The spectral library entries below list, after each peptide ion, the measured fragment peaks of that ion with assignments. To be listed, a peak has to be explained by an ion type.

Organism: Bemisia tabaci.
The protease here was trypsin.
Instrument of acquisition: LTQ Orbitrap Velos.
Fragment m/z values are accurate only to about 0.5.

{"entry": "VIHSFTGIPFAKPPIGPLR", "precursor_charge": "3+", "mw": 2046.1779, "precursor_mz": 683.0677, "peaks": [[375.6, 97, "y7++"], [597.1, 172, "y11++"], [606.6, 322, "y17-H2O+++"], [612.6, 999, "y17+++"], [649.8, 53, "b12++"], [652.4, 59, "y6"], [667.3, 37, "b6-H2O"], [732.8, 139, "y14++"], [749.5, 357, "y7"], [750.5, 125, "y7 iso1"], [806.2, 161, "y15++"], [849.7, 428, "y16++"], [855.4, 120, "b8"], [856.4, 42, "b8 iso1"], [918.2, 170, "y17++"], [931.6, 43, "y9-NH3"], [1170.5, 42, "b11"]]}
Assignment confidence: 0.99

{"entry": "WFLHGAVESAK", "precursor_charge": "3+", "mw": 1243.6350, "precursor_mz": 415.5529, "peaks": [[305.5, 56, "y3"], [334.4, 72, "b2"], [400.1, 170, "y8++"], [406.6, 46, "b7++"], [434.5, 103, "y4"], [456.5, 368, "y9++"], [529.9, 999, "y10++"], [533.3, 105, "y5"], [550.0, 103, "b10++"], [661.4, 165, "y7"], [662.4, 37, "y7 iso1"]]}
Assignment confidence: 0.99

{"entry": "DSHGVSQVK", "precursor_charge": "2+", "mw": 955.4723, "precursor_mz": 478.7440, "peaks": [[378.1, 992, "y7++"], [421.6, 383, "y8++"], [461.5, 535, "y4"], [462.5, 107, "y4 iso1"], [470.0, 999, "precursor-H2O++"], [496.3, 89, "b5"], [560.3, 89, "y5"], [617.4, 550, "y6"], [618.4, 83, "y6 iso1"], [711.3, 47, "b7"], [810.4, 112, "b8"]]}
Assignment confidence: 0.99

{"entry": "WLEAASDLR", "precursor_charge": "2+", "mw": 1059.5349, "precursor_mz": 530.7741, "peaks": [[272.3, 266, "a2 or y5-H2O++"], [288.4, 128, "y2"], [300.4, 236, "b2"], [429.4, 116, "b3"], [490.3, 170, "y4"], [500.3, 92, "b4"], [522.2, 511, "precursor-H2O++"], [561.3, 201, "y5"], [562.3, 33, "y5 iso1"], [571.4, 175, "b5"], [572.4, 25, "b5 iso1"], [632.3, 273, "y6"], [658.3, 23, "b6"], [743.4, 28, "y7-H2O"], [761.4, 999, "y7"], [762.4, 147, "y7 iso1"], [773.3, 111, "b7"], [774.4, 27, "b7 iso1"]]}
Assignment confidence: 0.99

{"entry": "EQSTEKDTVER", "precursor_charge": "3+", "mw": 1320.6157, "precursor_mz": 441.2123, "peaks": [[240.2, 205, "b2-H2O"], [304.5, 330, "y2"], [374.6, 222, "y6++"], [400.8, 142, "b7-H2O++"], [403.4, 355, "y3"], [428.5, 252, "b4-H2O"], [451.4, 462, "b8-H2O++"], [489.4, 410, "y8++"], [504.2, 259, "y4"], [532.8, 999, "y9++"]]}
Assignment confidence: 0.99

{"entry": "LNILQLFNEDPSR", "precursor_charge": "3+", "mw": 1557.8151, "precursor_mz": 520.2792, "peaks": [[359.5, 599, "y6++"], [422.1, 232, "b7++"], [432.9, 589, "y7++"], [454.4, 253, "b4"], [474.3, 431, "y4"], [489.4, 999, "y8++"], [543.3, 187, "b9++"], [553.4, 323, "y9++"], [565.3, 88, "b5-NH3"], [582.3, 659, "b5"], [583.3, 109, "b5 iso1"], [603.3, 316, "y5"], [609.8, 242, "y10++"], [666.2, 125, "y11++"], [695.4, 620, "b6"], [696.5, 169, "b6 iso1"], [717.3, 516, "y6"], [718.3, 85, "y6 iso1"], [842.4, 185, "b7"]]}
Assignment confidence: 0.99